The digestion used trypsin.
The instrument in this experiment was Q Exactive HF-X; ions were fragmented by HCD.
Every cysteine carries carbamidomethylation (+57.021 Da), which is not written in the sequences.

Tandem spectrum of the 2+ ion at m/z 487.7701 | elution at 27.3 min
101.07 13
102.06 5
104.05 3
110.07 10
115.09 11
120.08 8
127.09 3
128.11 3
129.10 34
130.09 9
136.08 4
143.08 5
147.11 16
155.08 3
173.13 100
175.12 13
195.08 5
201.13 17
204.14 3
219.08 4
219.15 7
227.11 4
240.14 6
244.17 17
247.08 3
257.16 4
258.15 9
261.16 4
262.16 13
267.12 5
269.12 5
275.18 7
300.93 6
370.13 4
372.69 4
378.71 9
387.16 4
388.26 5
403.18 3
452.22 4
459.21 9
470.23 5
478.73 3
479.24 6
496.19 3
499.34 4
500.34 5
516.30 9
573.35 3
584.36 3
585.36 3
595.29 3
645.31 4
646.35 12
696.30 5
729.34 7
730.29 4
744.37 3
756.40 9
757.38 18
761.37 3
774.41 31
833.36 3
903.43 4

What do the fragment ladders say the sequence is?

With m/z 487.7701 and charge 2+, the precursor has a neutral mass of 973.526 Da.

The y series goes from the C-terminus, and its starting value is water plus a proton (19.018):
y1 147.11: +128.09 = K
y2 275.18: +128.07 = Q
y3 388.26: +113.08 = L/I
y5 646.35: +258.09 = possibly E + E
y6 774.41: +128.06 = Q
The gap from the last y ion to the whole peptide (MH+) is 200.12, which corresponds to possibly L/I + S, or T + V

Combined: [200.12 Da]Q[258.09 Da]LQK. These steps give only the mass of each gap. L stands for leucine or isoleucine, which have the same mass.

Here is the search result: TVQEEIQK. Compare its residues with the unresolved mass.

200.12 = TV (calculated 200.116)
258.09 = EE (calculated 258.085)
Calculated mass 973.508 Da; observed 973.526 Da.

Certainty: 99%
Peaks accounted for: 147.11 [y1], 275.18 [y2], 388.26 [y3], 646.35 [y5], 774.41 [y6], 201.13 [b2], 129.10 [y1-H2O], 130.09 [y1-NH3], 257.16 [y2-H2O], 258.15 [y2-NH3], 756.40 [y6-H2O], 757.38 [y6-NH3], 378.71 [y6-H2O^2], 173.13 [a2], 387.16 [internal QEE], 101.07 [imm Q], 102.06 [imm E]